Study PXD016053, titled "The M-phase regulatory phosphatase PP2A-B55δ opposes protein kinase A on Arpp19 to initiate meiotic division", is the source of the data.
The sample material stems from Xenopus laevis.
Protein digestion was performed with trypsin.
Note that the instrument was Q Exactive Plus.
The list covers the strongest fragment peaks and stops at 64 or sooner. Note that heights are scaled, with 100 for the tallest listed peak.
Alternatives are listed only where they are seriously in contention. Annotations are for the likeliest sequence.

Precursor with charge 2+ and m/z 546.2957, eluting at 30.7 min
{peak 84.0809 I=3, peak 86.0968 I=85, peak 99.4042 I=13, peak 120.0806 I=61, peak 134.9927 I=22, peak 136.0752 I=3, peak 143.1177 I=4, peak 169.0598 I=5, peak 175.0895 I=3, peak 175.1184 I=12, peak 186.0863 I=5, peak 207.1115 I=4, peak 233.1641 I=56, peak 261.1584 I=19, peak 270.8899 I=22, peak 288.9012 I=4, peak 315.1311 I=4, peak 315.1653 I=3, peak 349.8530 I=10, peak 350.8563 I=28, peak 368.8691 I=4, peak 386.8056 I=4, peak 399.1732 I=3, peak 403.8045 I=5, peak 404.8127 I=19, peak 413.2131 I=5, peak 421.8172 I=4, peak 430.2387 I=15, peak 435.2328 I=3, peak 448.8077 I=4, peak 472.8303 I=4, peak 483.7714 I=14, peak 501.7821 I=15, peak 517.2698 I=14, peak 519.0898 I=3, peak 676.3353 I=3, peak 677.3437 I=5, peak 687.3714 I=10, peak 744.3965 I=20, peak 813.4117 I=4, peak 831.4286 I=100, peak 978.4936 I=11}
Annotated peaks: imm(L/I) (86.0968), imm(F) (120.0806), y1 (175.1184), a2 (233.1641), b2 (261.1584), internal SGGL (315.1653), y4-NH3 (413.2131), y4 (430.2387), y5 (517.2698), y7 (687.3714), y8 (744.3965), y9-H2O (813.4117), y9 (831.4286), y10 (978.4936)
ID: IFSGGLSPGTR
Confidence: 99%
Modifications: none
Molecular formula: C48H78N14O15
Precursor error: -0.2 ppm
Matched intensity: 66%
Bonds covered: 7 of 10
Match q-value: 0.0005
Neutral mass: 1090.577 Da